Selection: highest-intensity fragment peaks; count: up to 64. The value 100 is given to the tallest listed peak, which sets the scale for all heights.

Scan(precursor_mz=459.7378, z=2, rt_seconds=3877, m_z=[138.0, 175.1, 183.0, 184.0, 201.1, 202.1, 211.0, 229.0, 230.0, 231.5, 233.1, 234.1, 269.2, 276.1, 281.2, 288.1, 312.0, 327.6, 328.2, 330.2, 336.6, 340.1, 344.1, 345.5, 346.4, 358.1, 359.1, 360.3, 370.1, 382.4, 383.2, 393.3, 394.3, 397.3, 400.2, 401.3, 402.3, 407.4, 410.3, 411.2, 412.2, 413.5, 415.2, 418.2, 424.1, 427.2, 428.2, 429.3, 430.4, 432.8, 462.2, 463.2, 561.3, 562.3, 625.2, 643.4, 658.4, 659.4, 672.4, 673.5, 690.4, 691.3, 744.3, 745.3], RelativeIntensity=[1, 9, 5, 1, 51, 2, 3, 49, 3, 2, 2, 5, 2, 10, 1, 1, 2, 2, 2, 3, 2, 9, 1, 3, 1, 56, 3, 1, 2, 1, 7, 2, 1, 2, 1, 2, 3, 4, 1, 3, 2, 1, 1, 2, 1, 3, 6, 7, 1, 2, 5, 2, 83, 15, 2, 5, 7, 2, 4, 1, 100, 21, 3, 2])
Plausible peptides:
1. DLEVWTR - confident, 98%
Modifications: none
Intensity explained: 80%
Cleavages seen: 6 of 6
From protein: ribonucleoside-diphosphate reductase (nrdF, Q601P5)
Protein's organism: Mesomycoplasma hyopneumoniae
Neutral mass: 917.461 Da
Fragment matches: 175.1 (y(1)) | 276.1 (y(2)) | 462.2 (y(3)) | 561.3 (y(4)) | 690.4 (y(5)) | 402.3 (y(6)²⁺) | 229.0 (b(2)) | 358.1 (b(3)) | 643.4 (b(5)) | 744.3 (b(6)) | 672.4 (y(5)-H2O) | 340.1 (b(3)-H2O) | 201.1 (a(2)) | 330.2 (a(3)) | 359.1 (b(3) isotope) | 562.3 (y(4) isotope) | 673.5 (y(5)-H2O isotope) | 691.3 (y(5) isotope) | 745.3 (b(6) isotope)

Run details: Species listed for the study: Mesomycoplasma hyopneumoniae 232 and Mycoplasma feriruminatoris. Sample details: strain: 232; material: cells; medium: Hayflick medium without glucose with 0.5% sodium pyruvate; time: 48 h growth. Enzyme used for proteolysis: trypsin. These are CID spectra acquired on LTQ Orbitrap Velos. Fragment m/z values are accurate only to about 0.5.